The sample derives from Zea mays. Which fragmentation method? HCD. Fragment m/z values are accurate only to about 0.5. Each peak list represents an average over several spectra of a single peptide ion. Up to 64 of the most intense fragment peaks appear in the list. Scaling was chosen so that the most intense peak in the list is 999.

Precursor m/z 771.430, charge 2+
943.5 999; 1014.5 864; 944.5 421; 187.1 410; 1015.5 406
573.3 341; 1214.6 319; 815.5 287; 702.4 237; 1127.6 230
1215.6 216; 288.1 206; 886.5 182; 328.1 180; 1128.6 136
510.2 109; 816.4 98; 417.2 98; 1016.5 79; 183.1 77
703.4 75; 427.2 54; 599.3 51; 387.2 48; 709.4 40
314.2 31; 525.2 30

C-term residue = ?
Arginine [R].

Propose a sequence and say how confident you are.
DVLSLAGALEGVEIR [firm, 99%]

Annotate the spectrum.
{"288.1": "y2", "417.2": "y3", "573.3": "y5", "702.4": "y6", "815.5": "y7", "886.5": "y8", "943.5": "y9", "1014.5": "y10", "1127.6": "y11", "1214.6": "y12", "328.1": "b3", "599.3": "b6", "510.2": "b5-H2O", "709.4": "b8-H2O", "187.1": "a2", "387.2": "a4", "703.4": "y6 isotope", "816.4": "y7 isotope", "944.5": "y9 isotope", "1015.5": "y10 isotope", "1128.6": "y11 isotope", "1215.6": "y12 isotope"}

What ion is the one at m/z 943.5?
m/z 943.5 is y9: the last 9 residues (GALEGVEIR), charge 1+.

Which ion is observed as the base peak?
m/z 943.5 is assigned as y9, that is, the last 9 residues (GALEGVEIR), charge 1+.

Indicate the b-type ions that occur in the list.
b3 and b6.